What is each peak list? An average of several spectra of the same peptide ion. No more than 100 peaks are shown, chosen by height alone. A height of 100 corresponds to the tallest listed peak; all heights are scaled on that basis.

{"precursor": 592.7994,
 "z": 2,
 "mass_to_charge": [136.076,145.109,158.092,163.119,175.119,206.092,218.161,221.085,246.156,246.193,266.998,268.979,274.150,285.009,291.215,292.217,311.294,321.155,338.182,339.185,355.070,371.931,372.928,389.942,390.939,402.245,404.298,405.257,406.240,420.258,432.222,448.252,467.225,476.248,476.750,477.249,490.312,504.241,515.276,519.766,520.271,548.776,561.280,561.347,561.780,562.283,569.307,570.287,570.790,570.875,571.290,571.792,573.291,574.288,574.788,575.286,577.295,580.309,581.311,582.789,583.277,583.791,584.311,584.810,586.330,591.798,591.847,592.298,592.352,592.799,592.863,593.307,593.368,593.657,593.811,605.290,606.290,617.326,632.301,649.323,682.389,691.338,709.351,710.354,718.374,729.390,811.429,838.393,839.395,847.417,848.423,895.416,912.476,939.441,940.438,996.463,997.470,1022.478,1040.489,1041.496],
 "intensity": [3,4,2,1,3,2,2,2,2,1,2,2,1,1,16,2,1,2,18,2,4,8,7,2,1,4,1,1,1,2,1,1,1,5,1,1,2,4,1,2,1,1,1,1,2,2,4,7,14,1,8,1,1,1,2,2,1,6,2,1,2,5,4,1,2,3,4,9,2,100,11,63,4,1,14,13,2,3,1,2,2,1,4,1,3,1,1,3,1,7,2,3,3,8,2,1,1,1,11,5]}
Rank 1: [iTRAQ4plex]-TTEEIEYR - 99%
Calculated mass: 1183.5843 Da; Explained intensity: 58%; Bond coverage: 7 of 7; Stretches of unproven order: none
Fragment annotation: 136.076 Y immonium, 145.109 whole tag, 158.092 y1-NH3, 175.119 y1, 218.161 a1, 246.156 b1, 321.155 y2-NH3, 338.182 y2, 339.185 y2 iso1, 448.252 a3, 467.225 y3, 476.248 b3, 477.249 b3 iso1, 577.295 a4, 580.309 y4, 581.311 y4 iso1, 583.791 prec-H2O²⁺, 592.799 prec²⁺, 593.307 prec²⁺ iso1, 593.811 prec²⁺ iso2, 605.290 b4, 606.290 b4 iso1, 691.338 y5-H2O, 709.351 y5, 710.354 y5 iso1, 718.374 b5, 838.393 y6, 839.395 y6 iso1, 847.417 b6, 848.423 b6 iso1, 939.441 y7, 940.438 y7 iso1

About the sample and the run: This sample is of Plasmodium falciparum origin. Ion dissociation was performed by HCD.